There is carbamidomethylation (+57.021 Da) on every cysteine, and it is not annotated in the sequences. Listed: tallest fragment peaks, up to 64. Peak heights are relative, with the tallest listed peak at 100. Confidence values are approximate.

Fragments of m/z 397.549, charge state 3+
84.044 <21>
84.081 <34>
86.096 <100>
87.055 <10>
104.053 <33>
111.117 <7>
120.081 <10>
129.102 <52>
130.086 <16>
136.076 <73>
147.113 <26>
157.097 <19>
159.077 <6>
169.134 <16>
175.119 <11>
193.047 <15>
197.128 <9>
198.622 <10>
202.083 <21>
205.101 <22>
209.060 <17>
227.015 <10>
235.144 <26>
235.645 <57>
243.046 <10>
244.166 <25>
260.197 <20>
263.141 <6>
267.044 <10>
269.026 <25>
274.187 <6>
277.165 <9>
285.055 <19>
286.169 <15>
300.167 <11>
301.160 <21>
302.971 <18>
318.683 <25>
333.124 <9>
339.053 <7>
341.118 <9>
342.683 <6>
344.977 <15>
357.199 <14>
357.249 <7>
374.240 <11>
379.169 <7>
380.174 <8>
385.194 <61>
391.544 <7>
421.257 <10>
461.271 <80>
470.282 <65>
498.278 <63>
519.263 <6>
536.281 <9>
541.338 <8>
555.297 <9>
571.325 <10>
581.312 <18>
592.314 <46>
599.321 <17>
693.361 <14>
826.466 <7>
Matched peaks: y1 147.113 | y2 260.197 | y3 374.240 | y4 461.271 | y5 592.314 | y6 693.361 | b5 385.194 | b6 498.278 | b7 599.321 | b7^2 300.167 | y1-H2O 129.102 | y1-NH3 130.086 | b7-H2O 581.312 | a5 357.199 | a6 470.282 | precursor-H2O^3 391.544 | int(MSN) 333.124 | K-NH3 immonium 84.081 | L/I immonium 86.096 | N immonium 87.055 | M immonium 104.053
Best candidate: GRGGGLTMSNLK, 0.99
Modified residues: none
Theoretical neutral mass: 1189.6237 Da
Explained intensity: 52%
Backbone bonds with an ion: 7 of 11

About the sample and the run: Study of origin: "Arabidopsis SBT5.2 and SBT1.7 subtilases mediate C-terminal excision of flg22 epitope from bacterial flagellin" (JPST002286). The sample: organism: Arabidopsis thaliana; strain: Columbia; material: native 2D gel piece of submerged culture medium; genotype: wild type; medium: B5 liquid medium with 1% sucrose; extract: in-gel Lys-C/trypsin digest; in-gel activity: highest active spot. Proteolysis: trypsin. Tandem mass spectra were obtained on Q Exactive by means of HCD fragmentation.